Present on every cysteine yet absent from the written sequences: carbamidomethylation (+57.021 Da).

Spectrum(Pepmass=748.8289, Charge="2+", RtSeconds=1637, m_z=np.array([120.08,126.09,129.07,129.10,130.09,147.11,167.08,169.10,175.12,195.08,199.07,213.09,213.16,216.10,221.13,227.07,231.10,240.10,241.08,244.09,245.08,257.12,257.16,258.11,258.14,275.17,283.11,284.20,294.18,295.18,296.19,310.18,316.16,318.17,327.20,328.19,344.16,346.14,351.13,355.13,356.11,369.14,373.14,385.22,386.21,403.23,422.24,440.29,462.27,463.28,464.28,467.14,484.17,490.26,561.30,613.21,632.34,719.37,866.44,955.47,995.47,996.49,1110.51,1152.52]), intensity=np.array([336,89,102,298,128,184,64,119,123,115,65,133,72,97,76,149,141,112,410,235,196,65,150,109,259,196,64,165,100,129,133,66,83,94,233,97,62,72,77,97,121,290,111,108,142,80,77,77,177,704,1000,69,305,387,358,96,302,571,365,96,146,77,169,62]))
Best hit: EEQDEFSAASQQK (0.98)
Elemental formula: C61H93N17O27; Mass error: +0.4 ppm; Bonds covered: 10 of 12; Residues the ladder does not order: E1-Q3
Matched peaks:
147.11,y1
275.17,y2
403.23,y3
490.26,y4
561.30,y5
632.34,y6
719.37,y7
866.44,y8
995.47,y9
1110.51,y10
129.10,y1-18
130.09,y1-17
257.16,y2-18
258.14,y2-17
385.22,y3-18
386.21,y3-17
241.08,b2-18
369.14,b3-18
484.17,b4-18
613.21,b5-18
231.10,a2
216.10,internal SQ
227.07,internal DE-18
240.10,internal EQ-18
244.09,internal QD
245.08,internal DE
257.12,internal QQ
258.11,internal EQ
344.16,internal SQQ
355.13,internal EQD-18
373.14,internal EQD
120.08,imm(F)

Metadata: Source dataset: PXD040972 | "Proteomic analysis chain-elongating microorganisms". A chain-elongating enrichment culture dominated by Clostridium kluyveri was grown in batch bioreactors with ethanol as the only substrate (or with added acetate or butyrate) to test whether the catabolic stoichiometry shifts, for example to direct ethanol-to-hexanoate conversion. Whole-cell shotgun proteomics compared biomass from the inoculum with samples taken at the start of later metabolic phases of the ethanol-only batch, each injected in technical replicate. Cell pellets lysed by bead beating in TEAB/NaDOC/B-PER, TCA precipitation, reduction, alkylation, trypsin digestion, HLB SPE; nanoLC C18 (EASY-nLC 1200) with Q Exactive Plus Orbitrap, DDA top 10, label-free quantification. Experimental condition: organism: Clostridium kluyveri-dominated enrichment culture; material: cell pellet; medium: mineral medium. Digestion protease: trypsin. Fragmentation by HCD.